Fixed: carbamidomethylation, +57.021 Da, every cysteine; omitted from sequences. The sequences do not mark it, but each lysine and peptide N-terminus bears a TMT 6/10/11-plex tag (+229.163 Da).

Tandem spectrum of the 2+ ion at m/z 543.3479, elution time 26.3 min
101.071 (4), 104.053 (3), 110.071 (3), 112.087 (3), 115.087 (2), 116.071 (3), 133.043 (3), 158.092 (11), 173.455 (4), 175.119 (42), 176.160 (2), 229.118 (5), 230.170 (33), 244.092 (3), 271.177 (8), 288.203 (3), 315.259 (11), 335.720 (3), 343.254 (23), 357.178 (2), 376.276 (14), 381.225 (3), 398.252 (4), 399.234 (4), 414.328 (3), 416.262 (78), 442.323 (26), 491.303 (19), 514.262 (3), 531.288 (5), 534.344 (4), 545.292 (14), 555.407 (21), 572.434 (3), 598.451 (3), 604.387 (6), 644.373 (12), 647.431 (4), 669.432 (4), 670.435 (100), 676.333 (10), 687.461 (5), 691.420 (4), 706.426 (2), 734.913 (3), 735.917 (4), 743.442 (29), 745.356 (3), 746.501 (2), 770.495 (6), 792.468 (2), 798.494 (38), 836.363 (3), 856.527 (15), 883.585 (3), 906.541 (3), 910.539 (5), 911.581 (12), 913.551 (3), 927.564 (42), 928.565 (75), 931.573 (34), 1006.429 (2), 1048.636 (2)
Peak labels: b4 670.435, y3 416.262, y1 175.119, b5 798.494, whole tag 230.170, y6 743.442, b2 442.323, b1 343.254, b3 555.407, y5 644.373, b6 911.581, y1-NH3 158.092, a1 315.259, y2-NH3 271.177, a5 770.495, y4 531.288, LD internal 229.118, y3-H2O 398.252, y3-NH3 399.234, imm Q 101.071, precursor-H2O 2+ 534.344, y2 288.203, DQ internal 244.092, a6 883.585, a2 414.328, y4-NH3 514.262, imm R-NH3 112.087, LDQ internal 357.178
Interpretation: LVLDQLR
Match confidence: 99%
PTMs: only the fixed ones
Formula: C46[13C]4H89N12[15N]O13
Calculated mass: 1084.6807 Da
Mass error: +0.5 ppm
Backbone bonds with an ion: 6 of 6
Neutral mass: 1084.681 Da
Order not shown by the fragments: none

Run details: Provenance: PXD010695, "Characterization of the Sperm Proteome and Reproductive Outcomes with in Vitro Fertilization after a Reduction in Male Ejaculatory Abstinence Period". Sample source (organism): Homo sapiens. Sample details: material: sperm from semen; clinical group: normal. The digest was prepared with trypsin. Spectra were acquired by HCD fragmentation; the instrument was Orbitrap Fusion.